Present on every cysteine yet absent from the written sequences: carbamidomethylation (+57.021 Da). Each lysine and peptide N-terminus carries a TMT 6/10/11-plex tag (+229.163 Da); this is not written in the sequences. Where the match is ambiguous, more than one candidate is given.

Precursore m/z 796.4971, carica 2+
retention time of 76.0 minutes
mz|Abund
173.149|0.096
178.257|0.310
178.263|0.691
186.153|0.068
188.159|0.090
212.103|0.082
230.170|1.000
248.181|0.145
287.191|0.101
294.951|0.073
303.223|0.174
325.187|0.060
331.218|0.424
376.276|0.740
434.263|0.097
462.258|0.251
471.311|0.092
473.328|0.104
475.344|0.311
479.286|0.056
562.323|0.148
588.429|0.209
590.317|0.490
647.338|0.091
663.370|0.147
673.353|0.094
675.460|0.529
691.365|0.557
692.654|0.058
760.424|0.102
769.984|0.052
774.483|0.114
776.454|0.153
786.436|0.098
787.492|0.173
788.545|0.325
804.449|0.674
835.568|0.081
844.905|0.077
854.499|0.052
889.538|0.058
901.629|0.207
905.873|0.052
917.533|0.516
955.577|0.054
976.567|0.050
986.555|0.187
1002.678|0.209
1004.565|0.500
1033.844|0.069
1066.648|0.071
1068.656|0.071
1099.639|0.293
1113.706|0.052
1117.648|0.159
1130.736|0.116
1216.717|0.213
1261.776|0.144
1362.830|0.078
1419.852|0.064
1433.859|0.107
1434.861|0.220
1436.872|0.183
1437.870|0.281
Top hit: TMQTLLSLVK
Certainty: almost certain
Mods: only the fixed ones
Chemical formula: C66[13C]8H132N14[15N]2O19S
Theoretical neutral mass: 1590.9784 Da
Precursor error: +0.8 ppm
Intensity explained: 71%
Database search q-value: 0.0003
Protein: Hypoxanthine-guanine phosphoribosyltransferase (HPRT1, P00494)
Protein's organism: Cricetulus griseus
Observed mass: 1590.980 Da
Order taken from the database: none
Peaks accounted for: y1 376.276, y2 475.344, y3 588.429, y4 675.460, y5 788.545, y6 901.629, y7 1002.678, y8 1130.736, y9 1261.776, b1 331.218, b2 462.258, b3 590.317, b4 691.365, b5 804.449, b6 917.533, b7 1004.565, b8 1117.648, b9 1216.717, y8-17 1113.706, b4-18 673.353, b5-18 786.436, b7-18 986.555, b8-18 1099.639, a1 303.223, a2 434.263, a3 562.323, a4 663.370, a5 776.454, a6 889.538, a7 976.567, parent-18(2+) 787.492, cleaved tag 230.170

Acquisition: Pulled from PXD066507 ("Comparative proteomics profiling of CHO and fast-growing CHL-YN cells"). Sample: Cricetulus griseus. The sample: tmt channels: CHO-K1-IgG cells, CHL-YN-IgG cells, lung tissue (triplicates); fraction: 23. The peptides result from digestion with trypsin. The instrument in this experiment was Orbitrap Fusion Lumos; ions were fragmented by HCD.